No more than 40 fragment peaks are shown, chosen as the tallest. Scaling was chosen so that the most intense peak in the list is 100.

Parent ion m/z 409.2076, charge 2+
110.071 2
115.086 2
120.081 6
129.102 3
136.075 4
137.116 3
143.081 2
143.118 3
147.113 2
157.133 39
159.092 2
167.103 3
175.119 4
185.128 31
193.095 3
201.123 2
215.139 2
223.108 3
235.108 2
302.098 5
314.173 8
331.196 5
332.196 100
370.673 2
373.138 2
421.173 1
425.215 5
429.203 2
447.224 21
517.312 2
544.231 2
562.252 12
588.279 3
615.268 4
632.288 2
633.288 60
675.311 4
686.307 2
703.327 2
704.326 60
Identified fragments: {"332.196": "y2", "704.326": "y6", "633.288": "b6", "157.133": "a2", "185.128": "b2", "447.224": "y3", "562.252": "y4", "120.081": "F immonium", "302.098": "internal-ADD", "143.081": "internal-AA", "373.138": "internal-AADD", "115.086": "internal-AA-CO"}
Candidate: LAADDFR[+10.0083] 0.99
Calculated mass: 816.4005 Da
Share of listed intensity explained: 80%
Bonds covered: 6 of 6
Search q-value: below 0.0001
Neutral mass: 816.401 Da
Order taken from the database: none

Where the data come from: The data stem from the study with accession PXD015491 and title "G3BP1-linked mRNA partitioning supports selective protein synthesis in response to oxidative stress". The sample derives from Homo sapiens. The study asks how the stress granule nucleator G3BP1 partitions mRNAs and proteins under arsenite-induced oxidative stress in prostate cancer PC-3 cells. For proteomics, APEX proximity labelling compared heavy SILAC cells expressing APEX-G3BP1 with light SILAC cells expressing empty APEX vector, with or without arsenite. Biotinylated proteins were pulled down with streptavidin and the light and heavy samples were mixed per run. Sample conditions: strain: PC-3; material: cells; extract: streptavidin pull-down of APEX-biotinylated proteins; silac mix: light empty-vector APEX control and heavy APEX-G3BP1. The digesting enzyme was trypsin. Fragmentation: HCD; instrument: Orbitrap Fusion Lumos.